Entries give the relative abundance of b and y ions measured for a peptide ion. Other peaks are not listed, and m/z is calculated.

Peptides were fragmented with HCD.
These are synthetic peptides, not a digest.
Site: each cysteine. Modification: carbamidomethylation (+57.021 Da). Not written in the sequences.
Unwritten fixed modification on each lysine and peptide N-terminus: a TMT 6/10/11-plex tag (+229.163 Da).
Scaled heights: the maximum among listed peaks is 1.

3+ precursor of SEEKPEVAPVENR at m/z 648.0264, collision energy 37
```
175.12; I=0.320 = y1+
289.16; I=0.770 = y2+
307.67; I=0.020 = y5++
317.20; I=0.080 = b1+
446.24; I=0.140 = b2+
457.24; I=0.010 = y8++
466.78; I=0.450 = b4++
505.77; I=0.010 = y9++
515.30; I=0.040 = b5++
517.27; I=0.020 = y4+
575.29; I=0.230 = b3+
579.82; I=0.720 = b6++
614.33; I=0.300 = y5+
629.36; I=0.540 = b7++
664.88; I=1.000 = b8++
684.40; I=0.230 = y10++
685.36; I=0.240 = y6+
713.40; I=0.150 = b9++
748.92; I=0.220 = y11++
762.94; I=0.260 = b10++
784.43; I=0.220 = y7+
813.44; I=0.120 = y12++
827.46; I=0.390 = b11++
884.48; I=0.310 = b12++
913.47; I=0.040 = y8+
932.55; I=0.040 = b4+
1010.53; I=0.500 = y9+
1158.64; I=0.020 = b6+
1257.71; I=0.030 = b7+
1328.75; I=0.040 = b8+
```

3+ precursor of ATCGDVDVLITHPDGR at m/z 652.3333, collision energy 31
```
175.12; I=0.290 = y1+
232.14; I=0.530 = y2+
291.14; I=0.070 = y5++
341.67; I=0.200 = y6++
398.21; I=0.080 = y7++
402.26; I=0.100 = b2+
444.22; I=0.690 = y4+
454.75; I=0.170 = y8++
562.29; I=0.050 = b3+
581.28; I=0.340 = y5+
611.33; I=0.070 = y11++
682.33; I=0.920 = y6+
734.33; I=0.730 = b5+
756.39; I=0.060 = b12++
795.41; I=0.750 = y7+
833.40; I=0.190 = b6+
862.43; I=0.280 = b14++
908.49; I=0.440 = y8+
948.43; I=1.000 = b7+
1047.50; I=0.540 = b8+
1160.58; I=0.400 = b9+
1374.71; I=0.050 = b11+
```

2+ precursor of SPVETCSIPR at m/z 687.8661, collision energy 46
```
175.12; I=0.841 = y1+
272.17; I=1.000 = y2+
317.20; I=0.943 = b1+
385.26; I=0.170 = y3+
414.26; I=0.068 = b2+
472.29; I=0.193 = y4+
513.32; I=0.750 = b3+
632.32; I=0.125 = y5+
642.37; I=0.943 = b4+
733.37; I=0.341 = y6+
743.41; I=0.318 = b5+
862.41; I=0.159 = y7+
903.44; I=0.170 = b6+
961.48; I=0.102 = y8+
990.48; I=0.080 = b7+
1058.53; I=0.273 = y9+
```

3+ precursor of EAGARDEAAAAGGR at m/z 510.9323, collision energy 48
```
175.12; I=1.000 = y1+
216.12; I=0.041 = y5++
232.14; I=0.122 = y2+
289.16; I=0.338 = y3+
357.71; I=0.162 = b5++
359.21; I=0.487 = b1+
360.20; I=0.514 = y4+
409.19; I=0.014 = y9++
415.22; I=0.338 = b6++
430.25; I=0.297 = b2+
431.24; I=0.541 = y5+
479.74; I=0.324 = b7++
487.27; I=0.581 = b3+
502.27; I=0.500 = y6+
515.26; I=0.270 = b8++
522.76; I=0.014 = y11++
550.78; I=0.392 = b9++
551.27; I=0.230 = y12++
558.31; I=0.338 = b4+
573.31; I=0.459 = y7+
586.30; I=0.243 = b10++
586.79; I=0.338 = y13++
621.82; I=0.041 = b11++
650.33; I=0.041 = b12++
678.84; I=0.041 = b13++
702.35; I=0.230 = y8+
817.38; I=0.203 = y9+
1100.55; I=0.014 = b9+
1171.59; I=0.014 = b10+
```

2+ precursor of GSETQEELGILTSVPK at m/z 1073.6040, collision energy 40
```
287.19; I=0.080 = b1+
374.22; I=0.060 = b2+
376.28; I=0.390 = y1+
473.33; I=1.000 = y2+
503.27; I=0.150 = b3+
572.40; I=0.040 = y3+
604.31; I=0.120 = b4+
659.43; I=0.040 = y4+
732.37; I=0.170 = b5+
760.48; I=0.040 = y5+
861.42; I=0.190 = b6+
873.56; I=0.060 = y6+
990.46; I=0.380 = b7+
1103.54; I=0.130 = b8+
1160.56; I=0.390 = b9+
1273.65; I=0.130 = b10+
1386.73; I=0.050 = b11+
```

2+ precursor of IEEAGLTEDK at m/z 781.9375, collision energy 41
```
343.25; I=0.370 = b1+
376.28; I=1.000 = y1+
472.30; I=0.490 = b2+
491.30; I=0.230 = y2+
601.34; I=0.680 = b3+
620.35; I=0.160 = y3+
672.38; I=0.330 = b4+
721.39; I=0.330 = y4+
729.40; I=0.570 = b5+
834.48; I=0.120 = y5+
842.48; I=0.270 = b6+
891.50; I=0.280 = y6+
943.53; I=0.170 = b7+
962.54; I=0.290 = y7+
1072.57; I=0.100 = b8+
1091.58; I=0.120 = y8+
1187.60; I=0.310 = b9+
1220.62; I=0.230 = y9+
```

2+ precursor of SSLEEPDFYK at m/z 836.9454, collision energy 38
```
317.20; I=0.440 = b1+
376.28; I=0.660 = y1+
404.23; I=0.660 = b2+
517.32; I=0.490 = b3+
539.34; I=0.420 = y2+
646.36; I=1.000 = b4+
686.41; I=0.910 = y3+
775.40; I=0.900 = b5+
801.43; I=0.080 = y4+
872.46; I=0.050 = b6+
898.49; I=0.820 = y5+
987.48; I=0.480 = b7+
1027.53; I=0.140 = y6+
1134.55; I=0.090 = b8+
1156.57; I=0.090 = y7+
1269.66; I=0.050 = y8+
1297.61; I=0.040 = b9+
1356.69; I=0.040 = y9+
```

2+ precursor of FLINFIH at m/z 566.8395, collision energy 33
```
156.08; I=1.000 = y1+
269.16; I=0.100 = y2+
377.24; I=0.050 = b1+
416.23; I=0.010 = y3+
490.32; I=0.110 = b2+
603.41; I=0.110 = b3+
717.45; I=0.310 = b4+
864.52; I=0.300 = b5+
977.60; I=0.120 = b6+
```

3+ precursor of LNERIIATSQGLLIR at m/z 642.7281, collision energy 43
```
175.12; I=1.000 = y1+
288.20; I=0.100 = y2+
343.25; I=0.310 = b1+
371.72; I=0.350 = b4++
401.29; I=0.090 = y3+
428.27; I=0.060 = b5++
457.30; I=0.320 = b2+
484.81; I=0.090 = b6++
514.37; I=0.030 = y4+
520.33; I=0.100 = b7++
570.85; I=0.110 = b8++
571.39; I=0.190 = y5+
586.34; I=0.240 = b3+
614.37; I=0.180 = b9++
670.92; I=0.080 = y12++
678.40; I=0.270 = b10++
699.45; I=0.110 = y6+
706.91; I=0.830 = b11++
763.45; I=0.200 = b12++
786.48; I=0.170 = y7+
792.47; I=0.030 = y14++
819.99; I=0.030 = b13++
855.52; I=0.020 = b5+
876.53; I=0.070 = b14++
887.53; I=0.220 = y8+
958.57; I=0.330 = y9+
1071.65; I=0.170 = y10+
1184.74; I=0.090 = y11+
1227.73; I=0.030 = b9+
1412.81; I=0.030 = b11+
```

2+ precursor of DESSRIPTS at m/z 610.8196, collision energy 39
```
207.10; I=0.095 = y2+
304.15; I=0.381 = y3+
345.20; I=0.238 = b1+
402.71; I=1.000 = b5++
417.23; I=0.024 = y4+
459.25; I=0.095 = b6++
474.24; I=0.143 = b2+
507.77; I=0.048 = b7++
558.30; I=0.095 = b8++
561.27; I=0.167 = b3+
648.30; I=0.119 = b4+
660.37; I=0.048 = y6+
747.40; I=0.119 = y7+
804.40; I=0.048 = b5+
876.44; I=0.286 = y8+
```

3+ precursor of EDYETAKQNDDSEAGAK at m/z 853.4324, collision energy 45
```
359.21; I=0.290 = b1+
376.28; I=0.330 = y1+
447.31; I=0.150 = y2+
474.24; I=1.000 = b2+
504.33; I=0.310 = y3+
575.37; I=0.270 = y4+
637.30; I=0.200 = b3+
648.35; I=0.050 = b7++
704.41; I=0.060 = y5+
766.35; I=0.390 = b4+
791.45; I=0.240 = y6+
826.91; I=0.040 = b10++
867.39; I=0.230 = b5+
884.43; I=0.050 = b11++
906.47; I=0.110 = y7+
938.43; I=0.150 = b6+
992.46; I=0.040 = b13++
1021.50; I=0.050 = y8+
1135.54; I=0.070 = y9+
1263.60; I=0.030 = y10+
```